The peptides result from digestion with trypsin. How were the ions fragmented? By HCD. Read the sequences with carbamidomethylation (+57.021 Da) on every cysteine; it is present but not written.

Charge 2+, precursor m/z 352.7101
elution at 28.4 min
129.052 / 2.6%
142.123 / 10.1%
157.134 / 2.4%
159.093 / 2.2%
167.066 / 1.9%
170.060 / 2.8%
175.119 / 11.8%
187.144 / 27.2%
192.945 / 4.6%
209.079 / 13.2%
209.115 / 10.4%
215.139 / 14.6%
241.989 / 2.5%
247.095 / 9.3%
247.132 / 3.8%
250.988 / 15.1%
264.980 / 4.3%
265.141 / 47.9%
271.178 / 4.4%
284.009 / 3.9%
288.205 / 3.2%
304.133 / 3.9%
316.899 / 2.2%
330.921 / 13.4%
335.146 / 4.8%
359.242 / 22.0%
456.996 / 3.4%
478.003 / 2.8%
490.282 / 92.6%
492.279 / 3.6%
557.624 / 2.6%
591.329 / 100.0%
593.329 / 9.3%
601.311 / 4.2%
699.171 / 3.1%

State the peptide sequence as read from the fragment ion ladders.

The precursor sits at m/z 352.7101 with charge 2+, so the neutral mass is 703.406 Da.

Stepping through the y ions from the C-terminus, beginning from water plus a proton (19.018):
y1 175.119: +156.101 = R
y2 288.205: +113.086 = L/I
y3 359.242: +71.037 = A
y4 490.282: +131.040 = M
y5 591.329: +101.047 = T
Remainder from the last y ion to MH+: 113.08 = L/I

Matched peptide: ITMAIR. Calculated mass: 703.405 Da. The steps do not tell L from I, so the letters chosen there are not shown by the ladders.

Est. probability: 0.99
Fragment matches:
mz,ion
175.12,y1
187.14,a2
215.14,b2
271.18,y2-NH3
288.21,y2
304.13,internal TMA
359.24,y3
490.28,y4
591.33,y5